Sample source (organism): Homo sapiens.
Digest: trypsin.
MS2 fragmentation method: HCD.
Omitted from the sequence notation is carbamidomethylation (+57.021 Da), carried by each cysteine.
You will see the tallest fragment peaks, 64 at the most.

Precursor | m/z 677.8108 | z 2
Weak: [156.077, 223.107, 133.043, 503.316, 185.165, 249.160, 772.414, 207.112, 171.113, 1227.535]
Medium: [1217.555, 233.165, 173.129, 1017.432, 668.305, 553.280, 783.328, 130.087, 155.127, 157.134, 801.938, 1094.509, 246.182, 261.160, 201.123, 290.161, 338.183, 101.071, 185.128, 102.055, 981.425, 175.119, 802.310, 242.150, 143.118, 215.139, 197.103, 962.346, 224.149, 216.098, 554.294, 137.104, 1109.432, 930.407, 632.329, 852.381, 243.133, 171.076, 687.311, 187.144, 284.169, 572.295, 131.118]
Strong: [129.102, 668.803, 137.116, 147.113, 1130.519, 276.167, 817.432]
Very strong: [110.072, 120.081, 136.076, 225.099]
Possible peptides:
* HSLSFN(+0.98)DCFVK (very strong, 99%)
Mods: deamidation on N6
Chemical formula: C60H87N15O19S
Calculated monoisotopic mass: 1353.6023 Da
Precursor mass error: +3.5 ppm
Bond coverage: 9 of 10
Measured neutral mass: 1353.607 Da
Stretches of unproven order: C8-F9
Peaks accounted for: 110.072 imm H; 120.081 imm F; 129.102 y1-H2O+; 130.087 y1-NH3+; 133.043 imm C(cam); 147.113 y1+; 173.129 int. SL-CO; 197.103 a2+; 201.123 int. SL; 225.099 b2+; 246.182 y2+; 338.183 b3+; 553.280 y4+; 668.305 y5+; 668.803 prec-H2O++; 687.311 b6+; 783.328 y6+; 930.407 y7+; 1017.432 y8+; 1109.432 b9+; 1130.519 y9+; 1217.555 y10+